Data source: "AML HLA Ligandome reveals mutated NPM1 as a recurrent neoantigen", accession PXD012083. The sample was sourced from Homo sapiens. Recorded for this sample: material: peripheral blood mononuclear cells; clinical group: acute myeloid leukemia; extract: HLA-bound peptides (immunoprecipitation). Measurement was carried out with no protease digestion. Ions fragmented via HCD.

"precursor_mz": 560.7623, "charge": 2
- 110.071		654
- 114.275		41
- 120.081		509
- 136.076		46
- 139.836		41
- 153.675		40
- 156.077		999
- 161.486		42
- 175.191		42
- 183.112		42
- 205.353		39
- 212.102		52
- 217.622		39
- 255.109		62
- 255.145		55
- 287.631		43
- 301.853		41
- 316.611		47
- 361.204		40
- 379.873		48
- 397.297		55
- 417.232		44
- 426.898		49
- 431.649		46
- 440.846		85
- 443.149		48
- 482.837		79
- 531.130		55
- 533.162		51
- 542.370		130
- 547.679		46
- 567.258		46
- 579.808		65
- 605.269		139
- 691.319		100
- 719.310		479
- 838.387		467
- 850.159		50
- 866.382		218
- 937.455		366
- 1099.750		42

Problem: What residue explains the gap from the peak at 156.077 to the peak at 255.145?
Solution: The difference is 99.068, which corresponds to valine (V), residue mass 99.068.

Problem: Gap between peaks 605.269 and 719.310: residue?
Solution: It works out to 114.041, which fits asparagine (N) (residue mass 114.043).

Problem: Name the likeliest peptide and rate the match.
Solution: DRFEGNFVH
Conf.: 0.95
Other possibilities: -

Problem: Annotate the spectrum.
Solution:
  156.077 y1
  110.071 imm H
  120.081 imm F
  719.310 b6
  838.387 a7
  866.382 b7
  605.269 b5
  691.319 a6
  255.109 b2-NH3
  255.145 y2

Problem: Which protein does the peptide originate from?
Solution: Histone-lysine N-methyltransferase SETD7 (SETD7, Q8WTS6), residues 34 to 42.

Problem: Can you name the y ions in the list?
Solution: y1 and y2.

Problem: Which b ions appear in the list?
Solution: b5, b6 and b7.

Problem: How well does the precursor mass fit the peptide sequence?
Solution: With a calculated m/z of 560.7622, the error comes to +0.3 ppm.